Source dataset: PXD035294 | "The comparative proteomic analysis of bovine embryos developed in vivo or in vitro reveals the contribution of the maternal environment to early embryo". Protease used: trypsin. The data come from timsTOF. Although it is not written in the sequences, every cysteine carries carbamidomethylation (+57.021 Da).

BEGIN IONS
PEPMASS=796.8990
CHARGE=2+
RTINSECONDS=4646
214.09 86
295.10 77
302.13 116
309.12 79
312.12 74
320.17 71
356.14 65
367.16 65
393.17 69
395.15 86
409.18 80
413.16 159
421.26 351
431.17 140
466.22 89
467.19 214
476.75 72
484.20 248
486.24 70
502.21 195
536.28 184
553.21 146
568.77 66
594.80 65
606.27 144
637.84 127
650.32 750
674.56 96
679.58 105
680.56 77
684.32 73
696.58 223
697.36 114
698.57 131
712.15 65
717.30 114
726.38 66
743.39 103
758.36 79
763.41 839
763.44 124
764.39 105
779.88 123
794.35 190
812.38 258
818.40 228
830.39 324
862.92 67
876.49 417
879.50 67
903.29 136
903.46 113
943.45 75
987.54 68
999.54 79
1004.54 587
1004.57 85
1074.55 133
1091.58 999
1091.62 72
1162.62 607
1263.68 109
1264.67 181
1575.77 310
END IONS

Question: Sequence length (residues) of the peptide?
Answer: Residue count: 14.

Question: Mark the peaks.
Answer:
421.26,y3
536.28,y4
650.32,y5
763.41,y6
876.49,y7
1004.54,y8
1091.58,y9
1162.62,y10
1263.68,y11
431.17,b4
502.21,b5
717.30,b7
830.39,b8
943.45,b9
987.54,y8-NH3
1074.55,y9-NH3
312.12,b3-H2O
413.16,b4-H2O
484.20,b5-H2O
812.38,b8-H2O
302.13,a3

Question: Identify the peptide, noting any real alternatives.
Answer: EAETASQLLNDFVR - 99%

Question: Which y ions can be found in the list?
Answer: y3, y4, y5, y6, y7, y8, y9, y10 and y11.

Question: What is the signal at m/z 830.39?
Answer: The ion at m/z 830.39 is b8, corresponding to the first 8 residues (EAETASQL), charge 1+.